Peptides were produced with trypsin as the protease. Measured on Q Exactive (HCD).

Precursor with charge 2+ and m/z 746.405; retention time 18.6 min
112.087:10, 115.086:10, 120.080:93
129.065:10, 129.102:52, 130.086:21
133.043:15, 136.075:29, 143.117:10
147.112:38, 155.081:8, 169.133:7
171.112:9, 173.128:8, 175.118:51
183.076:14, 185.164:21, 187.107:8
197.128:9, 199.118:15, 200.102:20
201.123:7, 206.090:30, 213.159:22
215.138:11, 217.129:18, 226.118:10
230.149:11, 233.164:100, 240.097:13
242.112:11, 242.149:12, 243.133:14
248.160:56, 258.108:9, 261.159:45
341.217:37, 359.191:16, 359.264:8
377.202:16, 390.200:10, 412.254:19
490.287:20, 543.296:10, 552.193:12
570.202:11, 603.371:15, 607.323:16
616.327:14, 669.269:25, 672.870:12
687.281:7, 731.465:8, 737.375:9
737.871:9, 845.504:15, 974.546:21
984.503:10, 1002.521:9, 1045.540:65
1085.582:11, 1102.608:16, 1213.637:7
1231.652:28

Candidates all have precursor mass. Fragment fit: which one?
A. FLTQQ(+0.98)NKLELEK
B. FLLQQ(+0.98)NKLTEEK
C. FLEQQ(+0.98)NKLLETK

FLEQQ(+0.98)NKLLETK (C).

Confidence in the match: 0.98
Annotation: immonium F at 120.080 | y1-H2O at 129.102 | y1-NH3 at 130.086 | y1 at 147.112 | internal-LE-CO at 215.138 | y2-H2O at 230.149 | a2 at 233.164 | internal-EQ-H2O at 240.097 | internal-LE at 243.133 | y2 at 248.160 | internal-EQ at 258.108 | b2 at 261.159 | y3-H2O at 359.191 | y3 at 377.202 | b3 at 390.200 | y4 at 490.287 | y9-NH3²⁺ at 543.296 | y5 at 603.371 | y10-H2O²⁺ at 607.323 | y10²⁺ at 616.327 | y11²⁺ at 672.870 | y6 at 731.465 | y7 at 845.504 | y8 at 974.546 | b8-H2O at 984.503 | b8 at 1002.521 | y9-NH3 at 1085.582 | y9 at 1102.608 | y10-H2O at 1213.637 | y10 at 1231.652